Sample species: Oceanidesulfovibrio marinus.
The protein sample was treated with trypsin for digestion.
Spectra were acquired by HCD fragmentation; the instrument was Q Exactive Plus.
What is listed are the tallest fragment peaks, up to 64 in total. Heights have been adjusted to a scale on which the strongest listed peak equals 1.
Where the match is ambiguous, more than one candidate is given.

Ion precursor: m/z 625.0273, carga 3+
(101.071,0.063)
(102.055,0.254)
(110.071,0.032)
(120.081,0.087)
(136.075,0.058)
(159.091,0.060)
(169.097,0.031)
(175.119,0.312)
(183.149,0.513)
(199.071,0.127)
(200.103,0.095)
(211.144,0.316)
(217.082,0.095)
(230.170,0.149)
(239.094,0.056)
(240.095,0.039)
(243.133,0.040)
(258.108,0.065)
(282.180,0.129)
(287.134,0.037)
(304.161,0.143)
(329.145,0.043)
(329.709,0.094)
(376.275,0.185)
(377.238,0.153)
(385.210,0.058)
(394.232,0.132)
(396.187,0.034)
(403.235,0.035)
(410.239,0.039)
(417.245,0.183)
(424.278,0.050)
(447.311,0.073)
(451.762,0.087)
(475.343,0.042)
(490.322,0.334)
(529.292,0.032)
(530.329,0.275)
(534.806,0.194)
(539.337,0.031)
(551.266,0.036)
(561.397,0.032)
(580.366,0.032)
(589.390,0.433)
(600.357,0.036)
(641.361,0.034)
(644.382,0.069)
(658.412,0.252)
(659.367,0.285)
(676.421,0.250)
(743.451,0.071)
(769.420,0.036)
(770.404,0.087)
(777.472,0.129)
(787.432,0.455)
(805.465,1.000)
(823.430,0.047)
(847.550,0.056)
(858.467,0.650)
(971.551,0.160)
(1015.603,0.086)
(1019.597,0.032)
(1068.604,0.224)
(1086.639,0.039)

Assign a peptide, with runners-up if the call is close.
(+229.16)-FLVSEPLAQELIER [confident, 99%]

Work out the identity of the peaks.
805.465 = b_5+, 858.467 = y_7+, 183.149 = internal-PL-CO, 787.432 = y_6+, 589.390 = b_3+, 490.322 = b_2+, 211.144 = internal-PL, 175.119 = y_1+, 659.367 = y_5+, 530.329 = y_4+, 102.055 = E immonium, 658.412 = b_4-H2O+, 676.421 = b_4+, 1068.604 = y_9+, 534.806 = y_9++, 417.245 = y_3+, 971.551 = y_8+, 377.238 = b_1+, 230.170 = intact tag, 304.161 = y_2+, 777.472 = a_5+, 282.180 = internal-PLA, 199.071 = internal-SE-H2O, 200.103 = internal-AQ, 217.082 = internal-SE, 120.081 = F immonium, 770.404 = y_6-NH3+, 1015.603 = b_7+, 258.108 = internal-QE, 101.071 = Q immonium, 385.210 = y_6-H2O++, 329.145 = internal-AQE, 243.133 = internal-EL, 1086.639 = b_8+, 410.239 = internal-PLAQ, 287.134 = y_2-NH3+, 769.420 = y_6-H2O+, 641.361 = y_5-H2O+, 561.397 = a_3+
Likely also present: (+229.16)-SVVEVIGDPLVHLIR (3+, m/z 625.72): 644.382 = b_4+, 743.451 = b_5+, 847.550 = y_7+, 1019.597 = y_9+